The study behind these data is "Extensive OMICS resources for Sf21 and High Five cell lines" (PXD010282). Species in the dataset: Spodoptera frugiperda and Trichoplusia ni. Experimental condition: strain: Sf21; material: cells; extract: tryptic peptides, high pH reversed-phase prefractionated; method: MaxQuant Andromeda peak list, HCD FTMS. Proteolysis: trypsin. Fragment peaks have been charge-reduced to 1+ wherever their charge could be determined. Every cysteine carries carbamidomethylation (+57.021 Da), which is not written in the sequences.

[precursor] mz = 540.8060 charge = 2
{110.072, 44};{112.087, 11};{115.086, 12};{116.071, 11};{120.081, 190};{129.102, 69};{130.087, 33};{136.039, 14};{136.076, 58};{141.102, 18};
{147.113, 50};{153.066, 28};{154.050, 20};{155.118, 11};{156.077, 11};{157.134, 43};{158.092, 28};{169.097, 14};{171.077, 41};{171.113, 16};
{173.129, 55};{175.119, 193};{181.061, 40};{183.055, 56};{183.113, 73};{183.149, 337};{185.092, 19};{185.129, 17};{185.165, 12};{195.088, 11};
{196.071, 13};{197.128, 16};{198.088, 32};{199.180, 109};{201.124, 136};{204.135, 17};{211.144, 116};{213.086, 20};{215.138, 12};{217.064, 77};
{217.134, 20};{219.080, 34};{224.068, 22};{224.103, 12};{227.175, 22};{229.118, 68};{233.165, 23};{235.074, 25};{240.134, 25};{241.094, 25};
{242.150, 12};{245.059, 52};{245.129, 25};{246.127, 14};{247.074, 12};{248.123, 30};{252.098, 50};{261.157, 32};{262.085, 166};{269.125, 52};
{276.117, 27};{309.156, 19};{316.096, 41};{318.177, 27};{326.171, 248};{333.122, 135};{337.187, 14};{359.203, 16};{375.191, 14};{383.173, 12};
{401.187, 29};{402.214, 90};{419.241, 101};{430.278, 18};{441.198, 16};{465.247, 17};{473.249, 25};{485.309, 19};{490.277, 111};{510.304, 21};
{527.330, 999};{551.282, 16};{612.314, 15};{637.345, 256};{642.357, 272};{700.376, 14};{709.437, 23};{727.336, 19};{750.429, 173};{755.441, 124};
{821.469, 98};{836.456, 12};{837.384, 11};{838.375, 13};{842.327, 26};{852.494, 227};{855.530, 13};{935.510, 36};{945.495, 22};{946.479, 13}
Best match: LDPLDPAALR
Match confidence: 99%
Modified residues: none
Bond coverage: 6 of 9
Precursor neutral mass: 1079.597 Da
Residues whose order the peaks leave open: L1-D2, A7-L9
Matched peaks: 527.330: y5, 642.357: y6, 326.171: b3, 852.494: y8, 175.119: y1, 201.124: a2, 755.441: y7, 229.118: b2, 158.092: y1-NH3, 240.134: int(PAA), 510.304: y5-NH3, 430.278: y4, 441.198: int(DPLD), 112.087: imm. R-NH3